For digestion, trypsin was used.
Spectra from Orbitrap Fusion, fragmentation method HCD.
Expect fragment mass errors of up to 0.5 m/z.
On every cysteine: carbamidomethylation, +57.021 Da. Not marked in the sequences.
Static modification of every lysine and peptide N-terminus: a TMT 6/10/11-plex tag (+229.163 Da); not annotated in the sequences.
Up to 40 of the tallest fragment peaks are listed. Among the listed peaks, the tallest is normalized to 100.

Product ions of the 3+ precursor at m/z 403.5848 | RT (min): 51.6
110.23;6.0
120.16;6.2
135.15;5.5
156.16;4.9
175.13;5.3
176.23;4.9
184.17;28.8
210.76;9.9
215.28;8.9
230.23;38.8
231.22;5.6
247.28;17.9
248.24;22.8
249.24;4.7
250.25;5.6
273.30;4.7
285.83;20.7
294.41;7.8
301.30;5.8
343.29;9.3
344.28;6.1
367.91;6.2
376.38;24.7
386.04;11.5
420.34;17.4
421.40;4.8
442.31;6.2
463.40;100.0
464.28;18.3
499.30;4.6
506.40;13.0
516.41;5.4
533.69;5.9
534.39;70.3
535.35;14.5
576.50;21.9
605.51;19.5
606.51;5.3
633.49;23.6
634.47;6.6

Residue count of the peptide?
The peptide is 7 residues long.

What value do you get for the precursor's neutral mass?
It comes to 1207.733 Da, via (m/z − 1.00728) × 3.

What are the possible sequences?
1. AQFGISK, high, 98%

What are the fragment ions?
120.16: imm. F; 215.28: b2++; 273.30: a1; 301.30: b1; 376.38: y1; 463.40: y2; 464.28: y2 isotope; 576.50: y3; 633.49: y4 or b4

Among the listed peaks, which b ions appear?
b1 and b2.

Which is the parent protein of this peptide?
Thioredoxin domain-containing protein 3 (NME8, Q8N427), residues 554 to 560.

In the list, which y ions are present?
y1, y2 and y3.